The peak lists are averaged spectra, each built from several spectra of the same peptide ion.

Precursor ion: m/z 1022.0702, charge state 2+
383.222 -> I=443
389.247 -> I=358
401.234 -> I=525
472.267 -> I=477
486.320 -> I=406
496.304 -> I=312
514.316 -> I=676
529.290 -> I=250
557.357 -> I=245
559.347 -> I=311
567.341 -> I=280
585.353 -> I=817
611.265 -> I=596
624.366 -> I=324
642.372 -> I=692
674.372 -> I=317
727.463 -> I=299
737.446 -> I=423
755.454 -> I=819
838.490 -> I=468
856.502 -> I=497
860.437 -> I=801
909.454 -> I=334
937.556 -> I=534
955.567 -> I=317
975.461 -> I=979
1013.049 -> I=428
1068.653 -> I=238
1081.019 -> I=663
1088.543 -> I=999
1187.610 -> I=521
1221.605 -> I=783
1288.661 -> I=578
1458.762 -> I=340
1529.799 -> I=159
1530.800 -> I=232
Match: LSSLLAGLTVLDGEDGLTLR, 0.99
Modified residues: none | Calculated mass: 2042.1259 Da | Bonds covered: 12 of 19
Peak annotations: y10 (1088.543); y9 (975.461); b8 (755.454); b6 (585.353); y8 (860.437); b7 (642.372); b5 (514.316); y12 (1288.661); b10-18 (937.556); b4 (401.234); y11 (1187.610); b9 (856.502); b9-18 (838.490); b4-18 (383.222); precursor-18^2+ (1013.049); b8-18 (737.446); a5 (486.320); y3 (389.247); y14 (1458.762); b7-18 (624.366); y6 (674.372); b10 (955.567); b5-18 (496.304); y5 (559.347); a8 (727.463); b6-18 (567.341); a6 (557.357); b11 (1068.653); y15 isotope (1530.800); y15 (1529.799)

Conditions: The sample was obtained from Zea mays. Ion dissociation was performed by CID.